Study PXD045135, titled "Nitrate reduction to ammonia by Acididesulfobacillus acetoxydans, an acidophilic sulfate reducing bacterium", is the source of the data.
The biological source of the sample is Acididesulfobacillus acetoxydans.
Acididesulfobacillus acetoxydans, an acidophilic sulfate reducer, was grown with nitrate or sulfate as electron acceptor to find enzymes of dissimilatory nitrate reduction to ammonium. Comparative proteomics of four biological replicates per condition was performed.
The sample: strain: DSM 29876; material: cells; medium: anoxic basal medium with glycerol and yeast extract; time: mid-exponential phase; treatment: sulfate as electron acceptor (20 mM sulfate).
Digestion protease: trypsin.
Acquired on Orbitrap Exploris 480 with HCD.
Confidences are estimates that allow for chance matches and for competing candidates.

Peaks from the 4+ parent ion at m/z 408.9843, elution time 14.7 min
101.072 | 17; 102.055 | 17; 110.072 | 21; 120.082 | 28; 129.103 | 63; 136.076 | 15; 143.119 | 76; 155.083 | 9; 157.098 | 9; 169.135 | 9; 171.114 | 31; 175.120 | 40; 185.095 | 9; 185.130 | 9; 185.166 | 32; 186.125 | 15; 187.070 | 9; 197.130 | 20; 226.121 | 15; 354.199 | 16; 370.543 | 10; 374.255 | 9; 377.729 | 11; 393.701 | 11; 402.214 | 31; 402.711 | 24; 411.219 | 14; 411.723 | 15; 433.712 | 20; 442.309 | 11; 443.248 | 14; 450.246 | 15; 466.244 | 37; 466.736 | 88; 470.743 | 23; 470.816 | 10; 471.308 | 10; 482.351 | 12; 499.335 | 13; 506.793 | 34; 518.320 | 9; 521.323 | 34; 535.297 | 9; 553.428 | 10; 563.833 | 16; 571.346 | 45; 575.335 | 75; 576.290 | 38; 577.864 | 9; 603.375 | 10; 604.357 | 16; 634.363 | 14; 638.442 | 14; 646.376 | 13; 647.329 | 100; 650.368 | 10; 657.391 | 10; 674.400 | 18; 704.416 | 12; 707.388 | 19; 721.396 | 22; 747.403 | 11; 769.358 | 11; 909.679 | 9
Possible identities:
1. KVLTEIQNGEFAKR 99%
Modified residues: none
Monoisotopic mass: 1631.8995 Da
Mass error: +5.3 ppm
Share of listed intensity explained: 34%
Bonds covered: 8 of 13
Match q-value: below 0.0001
From protein: Ketol-acid reductoisomerase (NADP(+)) (ilvC, A0A8S0XBV1)
Protein positions: 277-290
Organism: Acididesulfobacillus acetoxydans
Observed mass: 1631.908 Da
Residues whose order the peaks leave open: K1-T4, I6-Q7, A12-K13
Peak identities:
466.736: y(8)-NH3^2
571.346: b(5)
175.120: y(1)
466.244: y(8)-H2O^2
521.323: y(4)
402.214: y(7)-H2O^2
120.082: imm. F
402.711: y(7)-NH3^2
721.396: b(13)-NH3^2
707.388: y(6)
102.055: imm. E
101.072: imm. Q
354.199: y(6)^2
411.723: y(7)^2+i
411.219: y(7)^2
442.309: b(4)
650.368: y(5)
374.255: y(3)